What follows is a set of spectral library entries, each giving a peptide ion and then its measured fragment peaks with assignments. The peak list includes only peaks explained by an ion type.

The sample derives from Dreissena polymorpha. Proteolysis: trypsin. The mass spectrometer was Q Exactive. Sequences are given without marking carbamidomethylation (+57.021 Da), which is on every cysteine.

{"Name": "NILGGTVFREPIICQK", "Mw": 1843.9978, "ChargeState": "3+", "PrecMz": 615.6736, "x": [129.102,130.086,133.043,147.113,198.088,200.139,216.097,228.134,257.161,258.144,274.121,275.171,289.097,341.217,417.192,418.177,435.202,548.285,724.385,752.901,758.423,800.925,809.444,1173.612,1190.632], "ab": [122,58,55,62,15,999,15,222,76,126,18,51,75,35,21,43,195,75,37,164,51,18,180,18,37], "assignment": ["y1-H2O","y1-NH3","imm C(cam)","y1","GGT-H2O internal","a2","GGT internal","b2","y2-H2O","y2-NH3","IC internal","y2","CQ internal","b3","y3-H2O","y3-NH3","y3","y4","y12++","y13++","y6","y14-NH3++","y14++","y9-NH3","y9"]}
Confidence in the match: 0.99

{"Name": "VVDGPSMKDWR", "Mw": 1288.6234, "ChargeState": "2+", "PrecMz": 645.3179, "x": [112.087,127.086,155.081,157.097,159.092,171.149,175.119,185.091,199.144,224.102,242.112,260.142,272.123,314.170,344.169,361.197,460.227,476.223,479.734,488.737,546.247,559.254,595.785,604.320,735.357,822.390,919.444,929.435,976.467,1073.483,1074.478,1091.492,1190.558], "ab": [12,56,27,12,24,526,132,27,138,25,20,19,24,29,40,999,72,51,17,207,88,30,38,70,67,84,126,86,279,27,33,348,28], "assignment": ["imm R-NH3","GP-CO internal","GP internal","PS-CO internal","imm W","a2","y1","PS internal","b2","GPS-H2O internal","GPS internal","MK internal","VDG internal","b3","y2-NH3","y2","y7++","y3","y8-H2O++","y8++","y9++","PSMKD internal","y10++","y4","y5","y6","y7","b9","y8","y9-H2O","y9-H2O isotope","y9","y10"]}
Confidence in the match: 0.99

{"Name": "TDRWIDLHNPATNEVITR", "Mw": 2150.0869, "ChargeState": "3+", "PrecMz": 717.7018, "x": [175.119,184.108,212.103,244.093,251.149,252.109,276.166,365.192,389.251,488.319,519.262,576.286,617.360,731.406,787.375,832.456,900.459,903.491,983.524,1000.543,1037.530,1097.551,1114.592,1151.567], "ab": [265,62,154,33,121,104,182,54,57,63,187,197,60,67,660,256,543,121,62,999,112,52,193,86], "assignment": ["y1","NP-CO internal","NP internal","NE internal","LH internal","HN internal","y2","LHN internal","y3","y4","b8++","b9++","y5","y6","b6","y7","b7","y8","y9-NH3","y9","b8","y10-NH3","y10","b9"]}
Confidence in the match: 0.99

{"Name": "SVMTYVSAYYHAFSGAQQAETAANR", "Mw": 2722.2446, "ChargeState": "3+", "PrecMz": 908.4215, "x": [187.108,205.101,209.104,215.085,233.095,237.123,265.118,272.134,289.162,301.130,318.148,322.139,360.200,372.166,378.148,396.158,401.184,419.196,431.237,464.194,532.284,564.246,661.327,732.362,779.872,843.402,860.422,971.462,988.478,1021.973,1059.513,1071.503,1116.534,1186.543,1203.568,1269.075,1269.581,1333.625,1350.637,1421.674,1558.735,1721.800], "ab": [794,114,127,274,322,184,132,92,142,165,196,116,200,123,285,100,373,192,234,131,462,197,444,642,316,119,434,113,271,249,167,203,552,114,999,91,189,119,951,943,492,236], "assignment": ["b2","MT-CO internal","HA internal","MT-H2O internal","MT internal","TY-CO internal","TY internal","y2-NH3","y2","YH internal","b3","SAY internal","y3","YHA internal","MTY-H2O internal","MTY internal","b4-H2O","b4","y4","YYH internal","y5","b5-H2O","y6","y7","y15++","y8-NH3","y8","y9-NH3","y9","y19++","y10","y20++","y11","y12-NH3","y12","y23++","y23++ isotope","y13-NH3","y13","y14","y15","y16"]}
Confidence in the match: 0.99